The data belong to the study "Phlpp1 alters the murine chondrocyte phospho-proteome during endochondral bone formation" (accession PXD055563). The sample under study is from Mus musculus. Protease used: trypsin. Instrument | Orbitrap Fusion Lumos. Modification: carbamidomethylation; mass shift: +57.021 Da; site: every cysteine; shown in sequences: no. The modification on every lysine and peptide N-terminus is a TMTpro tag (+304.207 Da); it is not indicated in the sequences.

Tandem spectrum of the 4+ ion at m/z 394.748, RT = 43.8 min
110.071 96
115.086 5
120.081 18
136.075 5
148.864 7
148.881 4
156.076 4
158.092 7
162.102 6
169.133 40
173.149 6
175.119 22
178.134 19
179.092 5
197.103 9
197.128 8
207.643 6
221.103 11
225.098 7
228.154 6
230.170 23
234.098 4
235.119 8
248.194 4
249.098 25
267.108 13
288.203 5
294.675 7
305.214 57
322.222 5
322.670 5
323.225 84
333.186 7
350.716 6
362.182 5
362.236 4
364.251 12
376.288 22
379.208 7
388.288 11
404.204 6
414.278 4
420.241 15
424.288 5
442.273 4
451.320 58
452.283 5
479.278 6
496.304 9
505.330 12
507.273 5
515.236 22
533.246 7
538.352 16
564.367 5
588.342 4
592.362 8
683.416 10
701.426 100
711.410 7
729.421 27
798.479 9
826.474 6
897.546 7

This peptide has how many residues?
9 residues in total.

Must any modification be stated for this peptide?
Nope.

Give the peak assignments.
451.320 -> y1 +K, 538.352 -> y2 +S, 505.330 -> b2 +LS, 592.362 -> b3 +S, 729.421 -> b4 +H, 826.474 -> b5 +P, 711.410 -> b4-18, 564.367 -> a3, 701.426 -> a4, 798.479 -> a5, 110.071 -> H immonium, 305.214 -> whole tag

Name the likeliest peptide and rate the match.
LSSHPVLSK
ID confidence: very high, 99%

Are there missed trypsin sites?
No.

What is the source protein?
Sorting nexin-5 (Snx5, Q9D8U8), residues 150 to 158.

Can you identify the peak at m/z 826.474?
The m/z 826.474 peak is b5, meaning the first 5 residues (LSSHP), charge 1+.

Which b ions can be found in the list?
b2, b3, b4 and b5.